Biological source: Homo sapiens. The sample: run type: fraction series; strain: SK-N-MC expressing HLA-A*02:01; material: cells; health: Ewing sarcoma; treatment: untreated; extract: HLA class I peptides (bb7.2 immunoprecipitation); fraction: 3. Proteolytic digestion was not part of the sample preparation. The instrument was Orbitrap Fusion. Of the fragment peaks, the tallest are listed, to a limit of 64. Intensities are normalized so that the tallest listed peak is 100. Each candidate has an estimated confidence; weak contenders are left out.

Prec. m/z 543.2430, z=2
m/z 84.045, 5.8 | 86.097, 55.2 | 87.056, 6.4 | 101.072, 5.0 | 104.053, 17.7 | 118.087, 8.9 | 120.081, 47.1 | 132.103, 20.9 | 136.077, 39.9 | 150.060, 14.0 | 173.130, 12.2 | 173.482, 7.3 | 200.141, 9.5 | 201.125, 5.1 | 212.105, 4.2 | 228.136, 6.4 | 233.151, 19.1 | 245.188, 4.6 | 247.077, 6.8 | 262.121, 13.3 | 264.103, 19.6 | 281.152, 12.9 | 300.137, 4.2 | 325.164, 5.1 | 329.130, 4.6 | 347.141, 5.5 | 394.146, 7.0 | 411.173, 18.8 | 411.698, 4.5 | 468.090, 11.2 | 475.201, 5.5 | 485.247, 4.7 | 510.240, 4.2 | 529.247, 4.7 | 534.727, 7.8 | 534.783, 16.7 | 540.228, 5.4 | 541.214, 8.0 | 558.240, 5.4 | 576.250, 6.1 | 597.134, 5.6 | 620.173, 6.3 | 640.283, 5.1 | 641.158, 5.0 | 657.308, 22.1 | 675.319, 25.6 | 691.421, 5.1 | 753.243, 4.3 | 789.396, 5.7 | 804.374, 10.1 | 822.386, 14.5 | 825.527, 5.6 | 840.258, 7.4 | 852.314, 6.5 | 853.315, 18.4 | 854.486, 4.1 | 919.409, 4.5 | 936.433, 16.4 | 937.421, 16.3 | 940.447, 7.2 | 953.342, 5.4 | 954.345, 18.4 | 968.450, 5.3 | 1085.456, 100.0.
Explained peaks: 120.081 -> F immonium, 675.319 -> b6, 657.308 -> b6-H2O, 264.103 -> y2, 411.173 -> y3, 104.053 -> M immonium, 936.433 -> b8, 822.386 -> b7, 150.060 -> y1, 804.374 -> b7-H2O, 394.146 -> y3-NH3, 247.077 -> y2-NH3, 87.056 -> N immonium, 576.250 -> b5, 84.045 -> Q-NH3 immonium, 347.141 -> b3, 475.201 -> b4, 558.240 -> b5-H2O, 101.072 -> a1, 329.130 -> b3-H2O, 919.409 -> b8-NH3, 510.240 -> y4
Putative peptide: QSMQTVFNM
Confidence in the match: very strong, 99%
PTMs: none
Molecular formula: C45H72N12O15S2
Calculated monoisotopic mass: 1084.4682 Da
Precursor mass error: +3.0 ppm
Explained intensity: 34%
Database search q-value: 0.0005
Protein's organism: Homo sapiens